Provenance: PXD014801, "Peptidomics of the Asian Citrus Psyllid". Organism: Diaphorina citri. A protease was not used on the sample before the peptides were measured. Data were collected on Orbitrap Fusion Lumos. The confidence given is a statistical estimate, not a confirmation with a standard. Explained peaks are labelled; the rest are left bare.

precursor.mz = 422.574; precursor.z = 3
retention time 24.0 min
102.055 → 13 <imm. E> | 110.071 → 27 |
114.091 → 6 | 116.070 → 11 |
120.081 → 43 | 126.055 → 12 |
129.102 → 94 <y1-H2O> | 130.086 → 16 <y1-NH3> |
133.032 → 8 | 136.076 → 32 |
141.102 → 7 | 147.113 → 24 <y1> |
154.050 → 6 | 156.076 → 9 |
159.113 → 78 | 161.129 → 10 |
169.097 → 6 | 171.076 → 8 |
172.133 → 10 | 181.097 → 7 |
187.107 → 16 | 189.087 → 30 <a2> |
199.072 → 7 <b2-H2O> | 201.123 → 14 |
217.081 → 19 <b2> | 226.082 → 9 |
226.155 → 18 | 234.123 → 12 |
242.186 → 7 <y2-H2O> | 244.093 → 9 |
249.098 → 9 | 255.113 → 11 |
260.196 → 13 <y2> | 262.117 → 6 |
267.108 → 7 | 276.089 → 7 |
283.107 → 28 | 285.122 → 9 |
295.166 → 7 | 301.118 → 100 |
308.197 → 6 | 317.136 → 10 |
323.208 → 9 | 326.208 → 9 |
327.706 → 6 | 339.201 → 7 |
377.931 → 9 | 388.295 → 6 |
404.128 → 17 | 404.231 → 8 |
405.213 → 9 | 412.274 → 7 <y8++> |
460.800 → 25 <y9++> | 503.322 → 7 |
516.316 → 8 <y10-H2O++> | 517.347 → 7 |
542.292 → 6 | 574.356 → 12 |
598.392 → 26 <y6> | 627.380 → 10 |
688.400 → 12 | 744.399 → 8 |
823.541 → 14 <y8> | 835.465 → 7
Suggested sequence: SEEPPKPAVALK - near certain, 99%
PTMs: none | Chemical formula: C57H96N14O18 | Calculated mass: 1264.7027 Da | Cleavages seen: 6 of 11 | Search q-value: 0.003 | From protein: MICOS complex subunit (LOC103505869, A0A1S3CV66) | Location: 214-225 | Neutral mass: 1264.700 Da